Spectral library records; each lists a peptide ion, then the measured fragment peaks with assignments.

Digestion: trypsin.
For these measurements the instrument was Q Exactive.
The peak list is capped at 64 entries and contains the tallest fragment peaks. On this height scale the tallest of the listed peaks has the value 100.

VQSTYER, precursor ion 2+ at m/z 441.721
101.07[6] [imm Q]
112.09[3] [imm R-NH3]
115.09[3]
116.07[3]
117.10[37]
129.10[7]
130.10[1]
136.08[40] [imm Y]
152.07[2]
154.06[2]
157.11[2] [y(1)-H2O]
158.09[8] [y(1)-NH3]
158.96[2]
166.01[1]
169.77[1]
170.09[2]
171.08[3] [int. ST-H2O]
173.13[3]
175.12[42] [y(1)]
189.09[2] [int. ST]
194.08[14]
198.09[2] [int. QS-H2O]
211.11[13] [b(2)-NH3]
216.10[3] [int. QS]
226.12[2]
228.14[12] [b(2)]
237.12[4] [int. TY-CO]
257.13[2]
265.12[4] [int. TY]
269.13[9]
283.93[2]
287.14[8] [y(2)-NH3]
293.11[6] [int. YE]
304.16[14] [y(2)]
318.07[2]
330.69[2]
334.14[8]
383.68[4]
432.19[2]
450.20[10] [y(3)-NH3]
467.23[12] [y(3)]
476.23[2]
568.27[10] [y(4)]
611.28[4]
637.30[4] [y(5)-H2O]
655.31[100] [y(5)]
681.28[4]
721.09[3]
749.34[3]
765.35[16] [y(6)-H2O]
766.34[30] [y(6)-NH3]
783.36[27] [y(6)]
833.79[3]
845.44[3]
Probability correct: 99%

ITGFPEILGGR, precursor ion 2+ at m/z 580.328
101.07[3]
103.04[1]
103.05[1]
110.07[5]
112.09[1] [imm R-NH3]
120.08[36] [imm F]
129.10[9]
130.09[2]
133.06[7]
136.08[8]
142.12[11]
147.11[3]
152.11[2]
158.09[4] [y(1)-NH3]
159.08[4] [int. TG]
166.09[4]
169.13[3]
175.12[7] [y(1)]
177.10[7]
187.07[1]
187.14[38] [a(2)]
197.13[8] [b(2)-H2O]
199.11[7] [int. PE-CO]
201.12[2]
203.10[2]
215.14[18] [b(2)]
227.10[19] [int. PE]
237.12[2]
254.15[23] [b(3)-H2O]
259.12[1]
261.16[2]
263.10[3]
272.13[2] [y(3)-NH3]
272.16[3] [b(3)]
278.15[5]
289.16[5] [y(3)]
303.21[2]
317.18[1]
340.19[11] [int. PEI]
371.72[2]
385.22[1] [y(4)-NH3]
391.23[7]
402.25[7] [y(4)]
443.80[2]
515.33[16] [y(5)]
545.26[2]
644.37[8] [y(6)]
724.39[6] [y(7)-NH3]
741.43[100] [y(7)]
888.49[2] [y(8)]
945.52[34] [y(9)]
1046.56[11] [y(10)]
Probability correct: 99%

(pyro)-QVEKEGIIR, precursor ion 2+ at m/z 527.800
101.07[6] [imm Q]
102.06[39] [imm E]
110.07[10]
112.09[2] [imm R-NH3]
115.09[6]
116.07[2]
120.08[6]
129.07[17]
129.10[100]
130.05[3]
130.09[12]
136.08[17]
147.11[11]
156.11[4]
158.09[5] [y(1)-NH3]
159.08[3] [int. EG-CO]
171.11[2] [int. GI]
175.12[34] [y(1)]
183.11[33] [a(2)]
187.07[10] [int. EG]
195.11[4]
197.13[2]
201.12[2]
204.14[3]
211.11[7] [b(2)]
213.12[2]
222.12[5]
240.13[38] [int. EK-H2O]
258.11[18]
258.15[5] [int. EK]
271.18[14] [y(2)-NH3]
280.09[2]
288.21[11] [y(2)]
300.16[4] [int. EGI]
306.16[3]
349.71[7] [y(6)-NH3++]
351.17[2]
417.66[3]
441.28[3] [y(4)-NH3]
458.31[81] [y(4)]
462.18[3]
491.76[2]
555.28[13]
569.34[10] [y(5)-H2O]
579.28[7] [b(5)-H2O]
587.35[86] [y(5)]
597.29[6] [b(5)]
654.31[3] [b(6)]
665.36[3]
668.36[3]
683.37[31]
715.45[44] [y(6)]
778.43[2]
796.45[14]
822.44[4]
826.48[6] [y(7)-H2O]
844.49[8] [y(7)]
845.51[2]
879.45[2]
926.47[3]
982.50[8]
998.51[2]
1004.68[2]
1054.59[31] [prec]
Probability correct: 99%